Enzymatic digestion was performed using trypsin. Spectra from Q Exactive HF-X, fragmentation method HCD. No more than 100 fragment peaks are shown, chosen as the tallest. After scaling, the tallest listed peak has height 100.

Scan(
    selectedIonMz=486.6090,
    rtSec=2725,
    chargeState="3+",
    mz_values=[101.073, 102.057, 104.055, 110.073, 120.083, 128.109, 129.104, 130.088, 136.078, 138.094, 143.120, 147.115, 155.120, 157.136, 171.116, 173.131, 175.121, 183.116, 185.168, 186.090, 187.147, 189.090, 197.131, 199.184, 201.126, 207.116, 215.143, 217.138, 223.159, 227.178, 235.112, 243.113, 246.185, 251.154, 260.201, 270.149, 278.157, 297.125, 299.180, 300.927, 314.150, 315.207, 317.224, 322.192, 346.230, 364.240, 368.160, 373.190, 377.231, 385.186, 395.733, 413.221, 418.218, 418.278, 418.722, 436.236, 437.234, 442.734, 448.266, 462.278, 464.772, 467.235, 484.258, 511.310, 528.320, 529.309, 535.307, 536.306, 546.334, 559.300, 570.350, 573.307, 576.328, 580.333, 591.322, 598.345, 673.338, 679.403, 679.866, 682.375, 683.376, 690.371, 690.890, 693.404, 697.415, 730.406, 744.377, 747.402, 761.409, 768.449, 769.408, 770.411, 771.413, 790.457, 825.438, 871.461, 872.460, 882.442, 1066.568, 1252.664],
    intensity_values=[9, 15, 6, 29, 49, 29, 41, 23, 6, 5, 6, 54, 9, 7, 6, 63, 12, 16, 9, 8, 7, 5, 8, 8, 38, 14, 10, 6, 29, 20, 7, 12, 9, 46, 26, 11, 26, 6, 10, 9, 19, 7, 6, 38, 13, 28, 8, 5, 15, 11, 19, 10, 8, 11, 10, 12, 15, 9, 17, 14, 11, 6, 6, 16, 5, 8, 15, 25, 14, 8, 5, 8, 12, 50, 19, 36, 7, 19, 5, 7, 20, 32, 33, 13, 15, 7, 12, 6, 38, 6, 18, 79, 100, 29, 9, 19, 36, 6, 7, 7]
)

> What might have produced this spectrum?
HIIFSVANQAVMK (almost certain)

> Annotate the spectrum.
101.073 [imm Q]; 104.055 [imm M]; 110.073 [imm H]; 120.083 [imm F]; 129.104 [y1-H2O]; 130.088 [y1-NH3]; 147.115 [y1]; 223.159 [a2]; 251.154 [b2]; 278.157 [y2]; 314.150 [int ANQ]; 346.230 [b3-H2O]; 364.240 [b3]; 377.231 [y3]; 385.186 [int ANQA]; 413.221 [int VANQ]; 448.266 [y4]; 511.310 [b4]; 559.300 [y5-NH3]; 570.350 [a5]; 576.328 [y5]; 580.333 [b5-H2O]; 598.345 [b5]; 673.338 [y6-NH3]; 679.403 [b6-H2O]; 690.371 [y6]; 697.415 [b6]; 744.377 [y7-NH3]; 761.409 [y7]; 768.449 [b7]
Probably co-isolated: VTSFVNFR [z=2] - 175.121 [y1]; 201.126 [b2]; 322.192 [y2]; 436.236 [y3]; 535.307 [y4]; 682.375 [y5]; 769.408 [y6]